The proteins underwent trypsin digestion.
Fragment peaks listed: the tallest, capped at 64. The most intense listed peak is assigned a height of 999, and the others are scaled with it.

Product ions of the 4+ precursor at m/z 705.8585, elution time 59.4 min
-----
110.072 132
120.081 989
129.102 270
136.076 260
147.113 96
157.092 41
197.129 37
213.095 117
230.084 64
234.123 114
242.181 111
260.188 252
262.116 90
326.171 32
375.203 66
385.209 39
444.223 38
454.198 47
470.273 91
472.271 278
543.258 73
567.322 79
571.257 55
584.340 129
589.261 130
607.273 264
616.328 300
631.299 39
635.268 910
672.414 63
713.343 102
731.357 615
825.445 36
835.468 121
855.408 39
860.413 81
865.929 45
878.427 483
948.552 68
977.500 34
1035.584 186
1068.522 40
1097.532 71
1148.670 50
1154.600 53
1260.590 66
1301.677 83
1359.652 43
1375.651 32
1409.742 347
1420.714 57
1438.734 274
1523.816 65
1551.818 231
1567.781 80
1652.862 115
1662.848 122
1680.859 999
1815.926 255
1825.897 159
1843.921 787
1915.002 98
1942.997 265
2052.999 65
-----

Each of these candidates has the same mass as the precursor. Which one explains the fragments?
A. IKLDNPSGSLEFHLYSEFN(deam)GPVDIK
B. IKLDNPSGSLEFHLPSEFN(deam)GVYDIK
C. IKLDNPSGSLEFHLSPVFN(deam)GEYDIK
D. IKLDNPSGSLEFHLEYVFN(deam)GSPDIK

D (IKLDNPSGSLEFHLEYVFN(deam)GSPDIK). b and y ions matched in the spectrum: 9 for A, 10 for B, 10 for C and 17 for D.

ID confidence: almost certain, 99%
Peak labels:
110.072: imm. H
120.081: imm. F
129.102: y1-H2O
136.076: imm. Y
147.113: y1
326.171: int(PDI)
472.271: y4
543.258: int(HLEY)
567.322: b5-NH3
584.340: b5
616.328: y6
713.343: y7-H2O
731.357: y7
825.445: b8
860.413: y23 3+
878.427: y8
977.500: y9
1154.600: b11
1301.677: b12
1420.714: b13-H2O
1438.734: b13
1523.816: a14
1551.818: b14
1652.862: a15
1662.848: b15-H2O
1680.859: b15
1815.926: a16
1825.897: b16-H2O
1843.921: b16
1915.002: a17
1942.997: b17
2052.999: y18